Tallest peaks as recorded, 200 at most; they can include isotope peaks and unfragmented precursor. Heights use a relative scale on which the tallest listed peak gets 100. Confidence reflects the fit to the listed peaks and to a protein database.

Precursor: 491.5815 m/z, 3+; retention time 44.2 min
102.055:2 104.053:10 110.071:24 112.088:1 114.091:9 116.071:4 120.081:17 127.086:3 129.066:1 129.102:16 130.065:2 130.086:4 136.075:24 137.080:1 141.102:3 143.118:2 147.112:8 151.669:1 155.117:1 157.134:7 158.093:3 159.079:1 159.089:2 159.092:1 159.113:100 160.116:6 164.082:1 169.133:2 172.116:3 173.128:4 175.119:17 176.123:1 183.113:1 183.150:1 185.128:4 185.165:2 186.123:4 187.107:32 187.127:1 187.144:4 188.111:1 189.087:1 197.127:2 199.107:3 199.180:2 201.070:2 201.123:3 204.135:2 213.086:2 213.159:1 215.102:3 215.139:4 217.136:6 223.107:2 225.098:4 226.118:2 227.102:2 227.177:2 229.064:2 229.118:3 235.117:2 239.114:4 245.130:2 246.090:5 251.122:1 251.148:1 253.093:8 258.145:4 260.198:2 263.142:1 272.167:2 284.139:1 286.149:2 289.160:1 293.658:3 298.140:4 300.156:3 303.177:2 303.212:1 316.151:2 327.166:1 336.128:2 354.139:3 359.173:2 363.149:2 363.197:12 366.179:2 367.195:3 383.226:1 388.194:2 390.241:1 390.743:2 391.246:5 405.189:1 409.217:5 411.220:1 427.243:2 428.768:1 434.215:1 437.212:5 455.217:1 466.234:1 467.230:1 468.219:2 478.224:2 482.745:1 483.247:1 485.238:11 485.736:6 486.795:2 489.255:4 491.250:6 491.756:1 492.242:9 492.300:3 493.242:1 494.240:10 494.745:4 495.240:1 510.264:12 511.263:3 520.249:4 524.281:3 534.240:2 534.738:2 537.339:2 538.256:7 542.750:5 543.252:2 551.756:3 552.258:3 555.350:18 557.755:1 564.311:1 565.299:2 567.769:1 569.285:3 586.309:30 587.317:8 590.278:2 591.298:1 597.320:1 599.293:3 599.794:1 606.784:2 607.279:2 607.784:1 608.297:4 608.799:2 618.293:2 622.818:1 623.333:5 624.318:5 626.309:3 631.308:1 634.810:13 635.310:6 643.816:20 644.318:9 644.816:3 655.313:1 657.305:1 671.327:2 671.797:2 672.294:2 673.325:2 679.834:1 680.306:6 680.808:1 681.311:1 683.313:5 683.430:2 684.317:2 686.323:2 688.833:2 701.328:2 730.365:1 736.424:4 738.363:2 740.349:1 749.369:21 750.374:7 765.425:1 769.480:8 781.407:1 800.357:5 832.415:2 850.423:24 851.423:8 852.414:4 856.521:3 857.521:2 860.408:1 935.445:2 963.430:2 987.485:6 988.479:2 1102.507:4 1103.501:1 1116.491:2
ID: SVALDHTYPWQR (99%)
Mods: none
Theoretical neutral mass: 1471.7208 Da
Precursor mass error: +1.3 ppm
Intensity explained: 55%
Order not fixed by the main ion series: S1-V2
Fragment ions: immonium H = 110.07; immonium R-NH3 = 112.09; immonium Y = 136.08; immonium Y+i = 137.08; AL-CO internal = 157.13; y_1-NH3 = 158.09; immonium W = 159.09; a_2 = 159.11; a_2+i = 160.12; y_1 = 175.12; y_1+i = 176.12; AL internal = 185.13; b_2 = 187.11; b_2+i = 188.11; LD-CO internal = 201.12; DH-CO internal = 225.10; LD internal = 229.12; HT internal = 239.11; y_3(2+) = 245.13; DH internal = 253.09; b_3 = 258.15; PW internal = 284.14; y_2-NH3 = 286.15; y_4(2+) = 293.66; ALD internal = 300.16; y_2 = 303.18; DHT-H2O internal = 336.13; DHT internal = 354.14; LDH internal = 366.18; ALDH internal = 437.21; y_7-H2O(2+) = 485.24; y_7-H2O(2+)+i = 485.74; y_3 = 489.26; y_7(2+) = 494.24; y_7(2+)+i = 494.75; y_8-H2O(2+) = 542.75; y_8-H2O(2+)+i = 543.25; y_8(2+) = 551.76; y_8(2+)+i = 552.26; y_4-NH3 = 569.29; y_4 = 586.31; y_4+i = 587.32; y_9-H2O(2+) = 599.29; y_9-H2O(2+)+i = 599.79; y_9(2+) = 608.30; y_9(2+)+i = 608.80; y_10-H2O(2+) = 634.81; y_10-H2O(2+)+i = 635.31; y_10(2+) = 643.82; y_10(2+)+i = 644.32; y_10(2+)+2i = 644.82; y_5 = 749.37; y_5+i = 750.37; y_6-H2O = 832.42; y_6 = 850.42; y_6+i = 851.42; y_7 = 987.49; y_8 = 1102.51; y_8+i = 1103.50

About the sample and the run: The sample under study is from Maribacter sp. MAR_2009_72. The protease used was trypsin. Mass spectrometer Q Exactive HF, fragmentation HCD.